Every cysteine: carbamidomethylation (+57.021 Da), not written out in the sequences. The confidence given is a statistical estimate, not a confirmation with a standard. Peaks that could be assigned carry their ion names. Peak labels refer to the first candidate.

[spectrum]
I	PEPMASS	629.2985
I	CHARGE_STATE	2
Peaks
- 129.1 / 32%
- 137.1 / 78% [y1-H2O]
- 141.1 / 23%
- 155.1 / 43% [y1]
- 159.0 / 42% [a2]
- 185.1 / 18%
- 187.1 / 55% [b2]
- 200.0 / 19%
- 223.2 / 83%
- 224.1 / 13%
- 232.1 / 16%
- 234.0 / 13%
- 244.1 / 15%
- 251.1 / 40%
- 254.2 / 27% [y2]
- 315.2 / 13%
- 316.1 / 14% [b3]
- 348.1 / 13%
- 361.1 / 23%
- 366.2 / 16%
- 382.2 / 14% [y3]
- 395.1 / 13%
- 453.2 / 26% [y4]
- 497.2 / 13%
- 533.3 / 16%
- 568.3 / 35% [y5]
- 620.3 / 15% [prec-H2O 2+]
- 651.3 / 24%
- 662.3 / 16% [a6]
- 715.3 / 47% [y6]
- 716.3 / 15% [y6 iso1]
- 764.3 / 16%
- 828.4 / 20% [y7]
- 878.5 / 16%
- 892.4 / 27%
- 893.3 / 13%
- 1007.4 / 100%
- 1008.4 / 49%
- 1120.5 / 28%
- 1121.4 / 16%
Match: GEENLM(+15.99)DAQVK(+8.01) 0.99
Modified residues: oxidation on M6 and a heavy SILAC label on K11
Monoisotopic mass: 1256.5798 Da
Precursor error: +2.1 ppm
Bonds covered: 9 of 10
Protein: T-complex protein 1 subunit theta (CCT8, P50990)
Measured neutral mass: 1256.582 Da
Residues whose order the peaks leave open: G1-E2

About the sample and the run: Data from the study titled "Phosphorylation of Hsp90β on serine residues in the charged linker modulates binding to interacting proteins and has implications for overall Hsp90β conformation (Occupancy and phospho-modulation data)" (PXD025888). The analysed material came from Homo sapiens. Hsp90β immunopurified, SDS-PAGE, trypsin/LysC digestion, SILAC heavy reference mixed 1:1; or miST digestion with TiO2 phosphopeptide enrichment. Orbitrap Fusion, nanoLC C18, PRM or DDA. The measurements were made on Orbitrap Fusion. Fragment masses are of low resolution, good to about 0.5 m/z.